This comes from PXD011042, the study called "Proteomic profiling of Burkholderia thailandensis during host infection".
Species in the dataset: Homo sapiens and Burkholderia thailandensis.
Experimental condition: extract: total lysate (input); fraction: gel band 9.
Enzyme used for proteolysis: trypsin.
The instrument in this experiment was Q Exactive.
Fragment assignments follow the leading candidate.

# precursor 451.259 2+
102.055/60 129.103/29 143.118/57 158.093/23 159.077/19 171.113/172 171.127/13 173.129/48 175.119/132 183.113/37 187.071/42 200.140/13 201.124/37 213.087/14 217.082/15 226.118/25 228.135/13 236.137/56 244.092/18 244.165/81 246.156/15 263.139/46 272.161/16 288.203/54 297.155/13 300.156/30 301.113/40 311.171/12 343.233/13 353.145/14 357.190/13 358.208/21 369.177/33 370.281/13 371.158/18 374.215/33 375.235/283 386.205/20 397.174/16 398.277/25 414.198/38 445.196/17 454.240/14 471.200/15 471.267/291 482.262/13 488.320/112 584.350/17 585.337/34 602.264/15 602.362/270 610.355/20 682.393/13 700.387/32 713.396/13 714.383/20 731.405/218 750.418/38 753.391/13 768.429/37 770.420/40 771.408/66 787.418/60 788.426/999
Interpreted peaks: 175.12 y1 +R; 288.20 y2 +I; 375.24 y3 +S; 488.32 y4 +I; 602.36 y5 +N; 731.41 y6 +E; 788.43 y7 +G; 171.11 b2 +IG; 300.16 b3 +E; 414.20 b4 +N; 158.09 y1-17; 358.21 y3-17; 584.35 y5-18; 585.34 y5-17; 713.40 y6-18; 714.38 y6-17; 770.42 y7-18; 386.21 y7-17^2; 397.17 b4-17; 143.12 a2; 272.16 a3; 159.08 int GE-28; 173.13 int IS-28; 183.11 int IS-18; 187.07 int GE; 200.14 int NI-28; 201.12 int IS; 228.14 int NI; 244.09 int EN; 301.11 int GEN; 102.06 imm. E
Candidates, best first:
* IGENISIR: 99%
Monoisotopic mass: 900.5029 Da
Intensity explained: 72%
Protein: Elongation factor Ts (tsf, Q2SWZ7)
Precursor neutral mass: 900.503 Da
Residues whose order the peaks leave open: none